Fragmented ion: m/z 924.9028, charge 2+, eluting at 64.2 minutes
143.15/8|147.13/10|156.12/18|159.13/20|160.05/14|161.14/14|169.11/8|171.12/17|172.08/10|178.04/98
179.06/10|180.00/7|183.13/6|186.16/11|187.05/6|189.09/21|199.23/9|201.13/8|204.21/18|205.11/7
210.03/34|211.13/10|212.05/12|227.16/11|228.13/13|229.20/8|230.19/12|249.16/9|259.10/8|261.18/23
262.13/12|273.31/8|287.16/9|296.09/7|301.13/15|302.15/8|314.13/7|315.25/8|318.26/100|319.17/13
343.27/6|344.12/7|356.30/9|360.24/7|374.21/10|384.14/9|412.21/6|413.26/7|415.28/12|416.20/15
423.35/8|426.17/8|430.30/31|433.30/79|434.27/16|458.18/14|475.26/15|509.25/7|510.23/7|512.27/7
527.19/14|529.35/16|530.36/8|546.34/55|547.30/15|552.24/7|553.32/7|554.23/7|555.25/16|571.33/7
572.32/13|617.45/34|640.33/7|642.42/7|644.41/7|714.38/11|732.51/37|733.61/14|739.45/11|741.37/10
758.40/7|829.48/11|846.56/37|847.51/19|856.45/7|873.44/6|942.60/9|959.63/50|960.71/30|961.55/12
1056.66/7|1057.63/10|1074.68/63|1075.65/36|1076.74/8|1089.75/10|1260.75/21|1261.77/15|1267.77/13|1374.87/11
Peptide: TSGNDNWDLNDALDGGGK [99%]
Cleavages seen: 15 of 17
Precursor neutral mass: 1847.791 Da
Cleavage: one end was not made by the enzyme
Order not fixed by the main ion series: T1-S2, G3-N4
Fragment ions: y1 (147.13) | y2 (204.21) | y3 (261.18) | y4 (318.26) | y5 (433.30) | y6 (546.34) | y7 (617.45) | y8 (732.51) | y9 (846.56) | y10 (959.63) | y11 (1074.68) | y12 (1260.75) | y13 (1374.87) | b2 (189.09) | b4 (360.24) | b5 (475.26) | y2-H2O (186.16) | y5-NH3 (416.20) | y8-H2O (714.38) | y9-NH3 (829.48) | y10-NH3 (942.60) | y11-H2O (1056.66) | y11-NH3 (1057.63) | b2-H2O (171.12) | b3-H2O (228.13) | b4-NH3 (343.27) | b5-NH3 (458.18) | b6-H2O (571.33) | b6-NH3 (572.32) | b7-NH3 (758.40) | b8-NH3 (873.44) | a2 (161.14) | immonium W (159.13) | y5 M+1 (434.27) | y6 M+1 (547.30) | y8 M+1 (733.61) | y9 M+1 (847.51) | y10 M+1 (960.71) | y11 M+1 (1075.65) | y12 M+1 (1261.77)

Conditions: Proteins were subjected to digestion with trypsin. The data were collected using HCD fragmentation. The fragment scans are low resolution (about ±0.5 m/z).